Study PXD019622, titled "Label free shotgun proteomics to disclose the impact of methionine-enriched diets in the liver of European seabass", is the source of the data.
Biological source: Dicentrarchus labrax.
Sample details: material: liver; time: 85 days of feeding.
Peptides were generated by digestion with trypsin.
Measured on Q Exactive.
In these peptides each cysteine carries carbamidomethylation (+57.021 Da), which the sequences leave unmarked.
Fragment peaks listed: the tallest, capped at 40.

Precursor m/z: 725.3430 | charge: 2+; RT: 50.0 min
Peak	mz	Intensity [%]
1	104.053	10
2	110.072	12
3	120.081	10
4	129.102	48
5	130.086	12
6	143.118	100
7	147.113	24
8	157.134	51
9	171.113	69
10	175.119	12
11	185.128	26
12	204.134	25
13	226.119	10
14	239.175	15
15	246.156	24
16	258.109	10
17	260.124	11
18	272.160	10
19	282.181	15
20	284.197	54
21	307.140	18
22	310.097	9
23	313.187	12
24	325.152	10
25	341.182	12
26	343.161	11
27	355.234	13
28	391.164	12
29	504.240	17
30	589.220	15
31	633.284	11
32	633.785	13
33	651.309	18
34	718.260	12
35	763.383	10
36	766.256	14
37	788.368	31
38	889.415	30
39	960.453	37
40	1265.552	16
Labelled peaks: y1 = 175.12, y2 = 246.16, y4 = 504.24, y5 = 651.31, y6 = 788.37, y7 = 889.42, y8 = 960.45, y11 = 1265.55, y11++ = 633.28, b2 = 185.13, b3 = 272.16, b4-H2O = 341.18, a2 = 157.13, SMAT internal = 391.16, imm M = 104.05, imm H = 110.07, imm F = 120.08, y11++ iso1 = 633.79
Assignment: ALSSMATHFEEAR [0.99]
Modifications: none | Elemental formula: C61H96N18O21S | Monoisotopic mass: 1448.6718 Da | Precursor mass error: -0.3 ppm | Intensity explained: 40% | Bond coverage: 9 of 12 | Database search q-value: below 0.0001 | Neutral mass: 1448.671 Da | Residues whose order the peaks leave open: A1-L2, S4-M5